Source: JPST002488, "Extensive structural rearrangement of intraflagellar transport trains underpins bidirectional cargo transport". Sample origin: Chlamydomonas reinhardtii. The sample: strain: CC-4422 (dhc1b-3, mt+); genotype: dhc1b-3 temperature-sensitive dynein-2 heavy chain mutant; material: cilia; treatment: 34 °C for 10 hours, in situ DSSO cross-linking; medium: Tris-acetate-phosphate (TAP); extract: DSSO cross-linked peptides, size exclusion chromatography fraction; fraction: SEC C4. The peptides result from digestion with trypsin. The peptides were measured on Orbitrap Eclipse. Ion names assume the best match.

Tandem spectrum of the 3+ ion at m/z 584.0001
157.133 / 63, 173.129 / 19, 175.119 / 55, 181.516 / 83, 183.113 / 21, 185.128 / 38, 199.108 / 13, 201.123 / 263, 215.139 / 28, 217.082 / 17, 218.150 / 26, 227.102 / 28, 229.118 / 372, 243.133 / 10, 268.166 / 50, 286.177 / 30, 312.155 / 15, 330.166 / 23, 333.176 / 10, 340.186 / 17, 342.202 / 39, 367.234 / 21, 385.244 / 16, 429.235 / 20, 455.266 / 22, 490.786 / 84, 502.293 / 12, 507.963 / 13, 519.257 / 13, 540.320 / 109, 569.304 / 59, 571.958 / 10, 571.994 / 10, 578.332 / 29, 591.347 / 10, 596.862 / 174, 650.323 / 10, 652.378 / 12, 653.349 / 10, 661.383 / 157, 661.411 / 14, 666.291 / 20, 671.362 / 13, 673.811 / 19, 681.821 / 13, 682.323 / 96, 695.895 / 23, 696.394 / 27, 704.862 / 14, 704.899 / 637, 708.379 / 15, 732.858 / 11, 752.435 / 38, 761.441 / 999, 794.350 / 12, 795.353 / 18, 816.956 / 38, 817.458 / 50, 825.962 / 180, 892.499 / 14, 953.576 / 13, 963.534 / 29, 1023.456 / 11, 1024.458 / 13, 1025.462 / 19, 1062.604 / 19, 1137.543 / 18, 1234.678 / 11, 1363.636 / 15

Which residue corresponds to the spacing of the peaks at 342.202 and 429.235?
For a gap of 87.033, the match is serine (S), with residue mass 87.032.

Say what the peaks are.
y1 175.119
y5 569.304
y8(2+) 455.266
y9(2+) 490.786
y10(2+) 540.320
y11(2+) 596.862
y12(2+) 661.383
y13(2+) 704.899
y14(2+) 761.441
y14(3+) 507.963
y15(2+) 825.962
b2 229.118
b3 342.202
b4 429.235
b6 671.362
b11(2+) 591.347
y6-17 708.379
y8-17 892.499
y9-17 963.534
y10-17 1062.604
y12-18(2+) 652.378
y13-18(2+) 695.895
y14-18(2+) 752.435
y15-18(2+) 816.956
b6-18 653.349
a2 201.123
int(AL-28) 157.133
int(AL) 185.128
int(PE-28) 199.108
int(EL-28) 215.139
int(SE) 217.082
int(PE) 227.102
int(EL) 243.133
int(ELS-18) 312.155
int(ELS) 330.166
y13-18(2+) 13C 696.394
y15-18(2+) 13C 817.458

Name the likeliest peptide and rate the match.
VELSELVAALRPAPER
Reliability: firm, 99%